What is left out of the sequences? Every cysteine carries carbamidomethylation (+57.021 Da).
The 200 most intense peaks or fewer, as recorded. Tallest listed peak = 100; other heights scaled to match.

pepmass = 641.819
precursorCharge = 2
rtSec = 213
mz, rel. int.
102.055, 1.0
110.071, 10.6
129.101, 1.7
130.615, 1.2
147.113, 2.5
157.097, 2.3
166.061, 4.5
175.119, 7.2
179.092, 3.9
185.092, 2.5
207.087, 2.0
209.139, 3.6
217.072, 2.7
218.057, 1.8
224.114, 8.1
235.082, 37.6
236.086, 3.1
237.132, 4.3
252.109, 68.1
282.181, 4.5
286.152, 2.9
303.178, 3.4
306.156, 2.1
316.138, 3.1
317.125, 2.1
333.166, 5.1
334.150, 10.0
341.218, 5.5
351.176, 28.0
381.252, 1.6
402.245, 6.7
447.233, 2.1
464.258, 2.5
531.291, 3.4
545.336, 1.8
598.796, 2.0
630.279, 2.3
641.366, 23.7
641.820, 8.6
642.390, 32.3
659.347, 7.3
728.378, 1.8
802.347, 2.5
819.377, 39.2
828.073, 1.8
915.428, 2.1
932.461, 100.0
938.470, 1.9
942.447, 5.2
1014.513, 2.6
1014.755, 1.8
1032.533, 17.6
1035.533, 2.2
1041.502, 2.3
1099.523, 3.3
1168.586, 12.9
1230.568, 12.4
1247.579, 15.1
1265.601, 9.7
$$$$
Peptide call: NHVLCQEVQR
Match confidence: secure, 99%
Mods: only the fixed ones; Elemental formula: C52H87N19O17S; Calculated mass: 1281.6248 Da; Matched intensity: 67%; Backbone bonds with an ion: 9 of 9; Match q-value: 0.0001; Observed mass: 1281.623 Da
Peak assignments:
ion	m/z
y1	175.12
y2	303.18
y3	402.25
y4	531.29
y5	659.35
y6	819.38
y7	932.46
y9	1168.59
b2	252.11
b3	351.18
b4	464.26
y2-NH3	286.15
y6-NH3	802.35
y7-NH3	915.43
b2-NH3	235.08
b3-H2O	333.17
b3-NH3	334.15
b4-NH3	447.23
a2	224.11
prec(2+)	641.82
int HV-CO	209.14
int HV	237.13
imm E	102.06
imm H	110.07
b2-NH3 13C	236.09

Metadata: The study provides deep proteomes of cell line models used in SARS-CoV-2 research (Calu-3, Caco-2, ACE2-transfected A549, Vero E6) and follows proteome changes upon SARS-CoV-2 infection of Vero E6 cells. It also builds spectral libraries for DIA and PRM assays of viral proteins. The protease here was trypsin. Measured on Orbitrap Fusion Lumos.